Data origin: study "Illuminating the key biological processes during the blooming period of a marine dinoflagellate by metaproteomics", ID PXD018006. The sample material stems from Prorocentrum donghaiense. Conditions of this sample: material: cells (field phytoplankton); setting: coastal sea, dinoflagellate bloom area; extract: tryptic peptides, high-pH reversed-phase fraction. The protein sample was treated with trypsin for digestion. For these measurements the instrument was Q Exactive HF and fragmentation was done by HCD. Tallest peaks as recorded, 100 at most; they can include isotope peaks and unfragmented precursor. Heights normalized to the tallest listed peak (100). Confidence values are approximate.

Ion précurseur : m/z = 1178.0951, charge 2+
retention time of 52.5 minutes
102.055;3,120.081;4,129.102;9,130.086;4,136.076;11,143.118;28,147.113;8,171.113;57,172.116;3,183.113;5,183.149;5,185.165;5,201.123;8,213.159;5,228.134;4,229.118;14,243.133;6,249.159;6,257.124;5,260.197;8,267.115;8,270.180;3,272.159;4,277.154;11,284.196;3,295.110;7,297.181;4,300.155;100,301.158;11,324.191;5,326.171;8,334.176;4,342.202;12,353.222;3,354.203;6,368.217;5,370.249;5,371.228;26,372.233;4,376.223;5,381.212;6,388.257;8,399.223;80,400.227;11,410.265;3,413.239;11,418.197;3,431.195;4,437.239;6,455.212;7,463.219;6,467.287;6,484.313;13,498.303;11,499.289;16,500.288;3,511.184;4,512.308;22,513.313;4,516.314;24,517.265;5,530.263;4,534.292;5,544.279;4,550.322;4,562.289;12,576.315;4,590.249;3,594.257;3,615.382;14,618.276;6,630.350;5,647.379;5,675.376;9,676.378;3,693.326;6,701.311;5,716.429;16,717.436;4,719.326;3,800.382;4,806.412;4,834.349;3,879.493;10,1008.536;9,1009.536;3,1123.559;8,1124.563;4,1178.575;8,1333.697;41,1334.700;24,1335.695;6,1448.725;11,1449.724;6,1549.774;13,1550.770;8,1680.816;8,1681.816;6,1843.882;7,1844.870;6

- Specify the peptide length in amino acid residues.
  20 amino acid residues.

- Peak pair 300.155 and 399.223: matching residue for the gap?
  Here the gap is 99.068, a match for valine (V) with its residue mass of 99.068.

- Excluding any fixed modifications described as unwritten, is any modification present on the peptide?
  No, nothing to report.

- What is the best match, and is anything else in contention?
  GLEVLYMTDPIDEYTVQQLK
Match confidence: firm

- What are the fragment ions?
  imm(E) (102.06); y1-H2O (129.10); y1-NH3 (130.09); imm(Y) (136.08); a2 (143.12); y1 (147.11); b2 (171.11); b2 iso1 (172.12); internal TV-H2O (183.11); internal VL-CO (185.17); internal TV (201.12); internal VL (213.16); internal VQ (228.13); internal EV (229.12); internal LE (243.13); internal LY-CO (249.16); internal QQ (257.12); y2 (260.20); internal YM-CO (267.12); a3 (272.16); internal LY (277.15); internal YM (295.11); b3 (300.16); b3 iso1 (301.16); internal LEV-H2O (324.19); internal DPI (326.17); internal LEV (342.20); y3-NH3 (371.23); y3-NH3 iso1 (372.23); internal VLY (376.22); b4-H2O (381.21); y3 (388.26); b4 (399.22); b4 iso1 (400.23); internal PIDE (455.21); a5 (484.31); y4-H2O (498.30); y4-NH3 (499.29); y4-NH3 iso1 (500.29); internal YMTD (511.18); b5 (512.31); b5 iso1 (513.31); y4 (516.31); y5 (615.38); internal PIDEY (618.28); a6 (647.38); b6 (675.38); b6 iso1 (676.38); y6 (716.43); y6 iso1 (717.44); internal PIDEYT (719.33); b7 (806.41); y7 (879.49); y8 (1008.54); y8 iso1 (1009.54); y9 (1123.56); y9 iso1 (1124.56); y11 (1333.70); y11 iso1 (1334.70); y11 iso2 (1335.70); y12 (1448.73); y12 iso1 (1449.72); y13 (1549.77); y13 iso1 (1550.77); y14 (1680.82); y14 iso1 (1681.82); y15 (1843.88); y15 iso1 (1844.87)

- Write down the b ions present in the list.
  b2, b3, b4, b5, b6 and b7.

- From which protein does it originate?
  Histidine kinase/HSP90-like ATPase domain-containing protein (PCOR1329_LOCUS13902, A0ABN9QPX7, Prorocentrum cordatum), residues 494 to 513; number of other genes with the same peptide: 2.

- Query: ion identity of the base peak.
  The peak at m/z 300.155 comes from b3, that is, the first 3 residues (GLE), charge 1+.